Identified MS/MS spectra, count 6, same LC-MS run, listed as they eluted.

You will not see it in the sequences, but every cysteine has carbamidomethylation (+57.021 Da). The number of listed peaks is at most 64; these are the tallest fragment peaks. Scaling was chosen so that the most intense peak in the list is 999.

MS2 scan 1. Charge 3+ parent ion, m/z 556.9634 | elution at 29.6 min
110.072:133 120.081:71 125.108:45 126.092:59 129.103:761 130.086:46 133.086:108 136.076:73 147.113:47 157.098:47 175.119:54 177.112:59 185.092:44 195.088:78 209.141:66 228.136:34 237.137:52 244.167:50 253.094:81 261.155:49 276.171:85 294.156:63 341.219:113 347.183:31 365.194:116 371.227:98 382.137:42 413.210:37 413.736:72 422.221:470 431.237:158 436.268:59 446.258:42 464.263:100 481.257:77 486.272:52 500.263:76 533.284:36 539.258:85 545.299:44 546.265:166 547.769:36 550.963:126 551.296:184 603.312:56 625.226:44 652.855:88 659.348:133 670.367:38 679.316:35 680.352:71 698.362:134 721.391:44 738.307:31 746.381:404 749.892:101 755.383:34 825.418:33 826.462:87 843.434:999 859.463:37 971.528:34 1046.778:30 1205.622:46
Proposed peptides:
- (ac)-KGHVSFKPSLDQQR 99%
Bond coverage: 12 of 13 | Organism: Homo sapiens
Explained peaks: 175.119 = y1, 431.237 = y3, 546.265 = y4, 659.348 = y5, 746.381 = y6, 843.434 = y7, 422.221 = y7^2, 971.528 = y8, 486.272 = y8^2, 1205.622 = y10, 603.312 = y10^2, 652.855 = y11^2, 721.391 = y12^2, 481.257 = y12^3, 749.892 = y13^2, 500.263 = y13^3, 228.136 = b2, 365.194 = b3, 464.263 = b4, 551.296 = b5, 698.362 = b6, 826.462 = b7, 413.736 = b7^2, 825.418 = y7-H2O, 413.210 = y7-H2O^2, 347.183 = b3-H2O, 446.258 = b4-H2O, 533.284 = b5-H2O, 680.352 = b6-H2O, 436.268 = a4, 670.367 = a6, 550.963 = parent-H2O^3, 157.098 = PS-CO internal, 185.092 = PS internal, 195.088 = GH internal, 209.141 = HV-CO internal, 237.137 = HV internal, 276.171 = FK internal, 294.156 = GHV internal, 110.072 = imm H, 120.081 = imm F

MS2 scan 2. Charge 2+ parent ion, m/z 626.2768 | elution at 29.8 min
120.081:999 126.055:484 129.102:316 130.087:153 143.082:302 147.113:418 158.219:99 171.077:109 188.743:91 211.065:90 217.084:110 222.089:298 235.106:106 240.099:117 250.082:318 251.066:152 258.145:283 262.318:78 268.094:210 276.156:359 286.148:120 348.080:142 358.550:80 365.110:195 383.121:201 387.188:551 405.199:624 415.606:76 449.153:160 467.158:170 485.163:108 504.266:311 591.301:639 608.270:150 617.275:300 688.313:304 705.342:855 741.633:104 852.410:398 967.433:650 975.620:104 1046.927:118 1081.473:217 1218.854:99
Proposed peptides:
- (ac)-QNDFNSVEEK 99%
Bond coverage: 9 of 9 | Organism: Homo sapiens
Explained peaks: 147.113 = y1, 276.156 = y2, 405.199 = y3, 504.266 = y4, 591.301 = y5, 705.342 = y6, 852.410 = y7, 967.433 = y8, 1081.473 = y9, 171.077 = b1, 129.102 = y1-H2O, 130.087 = y1-NH3, 258.145 = y2-H2O, 387.188 = y3-H2O, 688.313 = y6-NH3, 268.094 = b2-NH3, 383.121 = b3-NH3, 143.082 = a1, 617.275 = parent-H2O^2, 120.081 = imm F

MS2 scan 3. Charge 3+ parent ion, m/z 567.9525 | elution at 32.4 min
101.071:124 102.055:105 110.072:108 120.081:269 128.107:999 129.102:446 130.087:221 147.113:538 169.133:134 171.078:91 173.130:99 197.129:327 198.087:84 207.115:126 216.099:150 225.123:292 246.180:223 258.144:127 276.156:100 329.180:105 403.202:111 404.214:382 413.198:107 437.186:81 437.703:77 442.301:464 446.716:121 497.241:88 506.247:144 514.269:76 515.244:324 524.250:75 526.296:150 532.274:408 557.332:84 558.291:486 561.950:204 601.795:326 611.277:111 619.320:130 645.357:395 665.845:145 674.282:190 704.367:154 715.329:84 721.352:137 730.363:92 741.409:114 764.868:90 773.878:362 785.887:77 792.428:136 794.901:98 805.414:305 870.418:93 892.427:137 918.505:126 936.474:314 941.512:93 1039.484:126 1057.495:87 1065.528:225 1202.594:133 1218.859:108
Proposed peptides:
- (ac)-LSEKHEGSFIQGAEK 99%
Bond coverage: 12 of 14 | Organism: Homo sapiens
Explained peaks: 147.113 = y1, 276.156 = y2, 404.214 = y4, 532.274 = y5, 645.357 = y6, 792.428 = y7, 936.474 = y9, 1065.528 = y10, 1202.594 = y11, 601.795 = y11^2, 665.845 = y12^2, 730.363 = y13^2, 773.878 = y14^2, 1057.495 = b9, 129.102 = y1-H2O, 130.087 = y1-NH3, 258.144 = y2-H2O, 329.180 = y3-H2O, 514.269 = y5-H2O, 515.244 = y5-NH3, 721.352 = y13-H2O^2, 764.868 = y14-H2O^2, 225.123 = b2-H2O, 619.320 = b5-H2O, 446.716 = b8-H2O^2, 1039.484 = b9-H2O, 128.107 = a1, 561.950 = parent-H2O^3, 524.250 = EKHE internal, 101.071 = imm Q, 102.055 = imm E, 110.072 = imm H, 120.081 = imm F

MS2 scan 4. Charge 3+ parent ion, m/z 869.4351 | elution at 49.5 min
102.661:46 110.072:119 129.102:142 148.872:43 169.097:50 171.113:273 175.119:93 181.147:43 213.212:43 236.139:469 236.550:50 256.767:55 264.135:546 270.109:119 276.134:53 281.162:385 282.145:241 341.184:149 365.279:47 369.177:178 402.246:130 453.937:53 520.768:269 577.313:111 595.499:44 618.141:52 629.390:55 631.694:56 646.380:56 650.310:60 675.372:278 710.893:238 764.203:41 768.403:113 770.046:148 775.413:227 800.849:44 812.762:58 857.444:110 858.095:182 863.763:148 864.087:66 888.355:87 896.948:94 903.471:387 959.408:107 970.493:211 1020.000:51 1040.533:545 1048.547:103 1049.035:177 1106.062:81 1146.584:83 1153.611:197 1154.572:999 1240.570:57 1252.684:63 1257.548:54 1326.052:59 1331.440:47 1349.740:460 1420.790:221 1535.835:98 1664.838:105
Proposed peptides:
- (ac)-QKPDGVFQEDAPVIHQEMIGGLR 99%
Bond coverage: 17 of 22 | Organism: Homo sapiens
Explained peaks: 175.119 = y1, 402.246 = y4, 646.380 = y6, 775.413 = y7, 903.471 = y8, 1040.533 = y9, 520.768 = y9^2, 1153.611 = y10, 577.313 = y10^2, 1252.684 = y11, 1349.740 = y12, 675.372 = y12^2, 1420.790 = y13, 710.893 = y13^2, 768.403 = y14^2, 1664.838 = y15, 896.948 = y16^2, 970.493 = y17^2, 1048.547 = y19^2, 1106.062 = y20^2, 1154.572 = y21^2, 770.046 = y21^3, 281.162 = b2-H2O, 282.145 = b2-NH3, 650.310 = b6-NH3, 863.763 = parent-NH3^3, 169.097 = AP internal, 171.113 = IG internal, 270.109 = PDG internal, 276.134 = FQ internal, 341.184 = KPD internal, 369.177 = PDGV internal, 110.072 = imm H

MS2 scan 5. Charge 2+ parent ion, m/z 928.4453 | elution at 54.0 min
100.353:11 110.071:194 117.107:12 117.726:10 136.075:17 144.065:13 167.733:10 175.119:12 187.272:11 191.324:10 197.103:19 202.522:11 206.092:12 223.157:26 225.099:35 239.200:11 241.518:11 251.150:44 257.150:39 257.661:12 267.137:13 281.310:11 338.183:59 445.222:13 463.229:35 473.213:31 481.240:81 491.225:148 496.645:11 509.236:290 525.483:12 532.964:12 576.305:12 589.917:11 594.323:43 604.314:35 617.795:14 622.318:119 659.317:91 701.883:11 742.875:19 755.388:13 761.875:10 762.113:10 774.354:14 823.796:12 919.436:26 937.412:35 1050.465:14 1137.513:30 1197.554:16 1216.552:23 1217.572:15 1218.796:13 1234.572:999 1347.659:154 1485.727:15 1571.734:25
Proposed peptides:
- (ac)-ELSHLPSLYDYSAYR 99%
Bond coverage: 10 of 14 | Organism: Homo sapiens
Explained peaks: 175.119 = y1, 338.183 = y2, 659.317 = y5, 774.354 = y6, 937.412 = y7, 1137.513 = y9, 1234.572 = y10, 617.795 = y10^2, 1347.659 = y11, 742.875 = y12^2, 1571.734 = y13, 509.236 = b4, 622.318 = b5, 1216.552 = y10-H2O, 267.137 = b2-H2O, 491.225 = b4-H2O, 604.314 = b5-H2O, 144.065 = a1, 257.150 = a2, 481.240 = a4, 594.323 = a5, 919.436 = parent-H2O^2, 197.103 = SH-CO internal, 223.157 = HL-CO internal, 225.099 = SH internal, 251.150 = HL internal, 110.071 = imm H, 136.075 = imm Y

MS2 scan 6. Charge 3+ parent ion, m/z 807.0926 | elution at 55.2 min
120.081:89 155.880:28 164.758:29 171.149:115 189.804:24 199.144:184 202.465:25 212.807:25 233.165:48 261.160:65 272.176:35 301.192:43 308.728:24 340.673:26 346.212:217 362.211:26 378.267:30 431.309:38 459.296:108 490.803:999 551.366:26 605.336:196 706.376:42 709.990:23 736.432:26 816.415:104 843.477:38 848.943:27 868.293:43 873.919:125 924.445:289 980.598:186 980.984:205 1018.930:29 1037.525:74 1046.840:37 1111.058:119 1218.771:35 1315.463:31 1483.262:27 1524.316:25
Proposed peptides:
- VVFLITDGYSN(deam)GGDPRPIAASLR 90%
Bond coverage: 9 of 22 | Organism: Homo sapiens
Explained peaks: 980.598 = y9, 490.803 = y9^2, 605.336 = y12^2, 706.376 = y14^2, 816.415 = y16^2, 873.919 = y17^2, 924.445 = y18^2, 980.984 = y19^2, 1037.525 = y20^2, 1111.058 = y21^2, 199.144 = b2, 346.212 = b3, 459.296 = b4, 171.149 = a2, 233.165 = FL-CO internal, 261.160 = FL internal, 120.081 = imm F

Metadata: Taxon: Homo sapiens. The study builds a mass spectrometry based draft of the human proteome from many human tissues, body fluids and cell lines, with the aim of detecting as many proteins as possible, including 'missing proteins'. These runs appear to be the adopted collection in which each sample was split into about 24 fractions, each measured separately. The proteins had been digested by trypsin. Fragmentation mode: HCD.